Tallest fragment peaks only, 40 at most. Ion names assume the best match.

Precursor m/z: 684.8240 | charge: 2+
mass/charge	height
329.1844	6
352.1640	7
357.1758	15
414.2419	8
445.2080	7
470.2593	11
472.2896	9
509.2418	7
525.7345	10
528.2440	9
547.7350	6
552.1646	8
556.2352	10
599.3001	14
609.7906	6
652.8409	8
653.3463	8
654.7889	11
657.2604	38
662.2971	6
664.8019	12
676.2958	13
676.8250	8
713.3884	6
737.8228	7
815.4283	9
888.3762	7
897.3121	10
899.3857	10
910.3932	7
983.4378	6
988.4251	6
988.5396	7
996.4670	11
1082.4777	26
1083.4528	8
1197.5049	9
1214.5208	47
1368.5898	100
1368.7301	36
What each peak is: 657.2604 is y5; 899.3857 is y7 +EL; 357.1758 is b4; 470.2593 is b5 +L; 599.3001 is b6 +E
Putative IDs: {"AGDILELYGM(+15.99)DR": "90%"}
Chemical formula: C58H93N15O21S
Order taken from the database: A1-I4, Y8-R12

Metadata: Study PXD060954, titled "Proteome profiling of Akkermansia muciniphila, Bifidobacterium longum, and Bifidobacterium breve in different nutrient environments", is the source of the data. In terms of species, the sample is from Akkermansia muciniphila ATCC BAA-835. The sample: strain: ATCC BAA-835; treatment: monoculture; medium: BHI base medium; material: cell pellet; time: 24 h. Proteolysis: trypsin. Acquisition instrument: timsTOF Pro.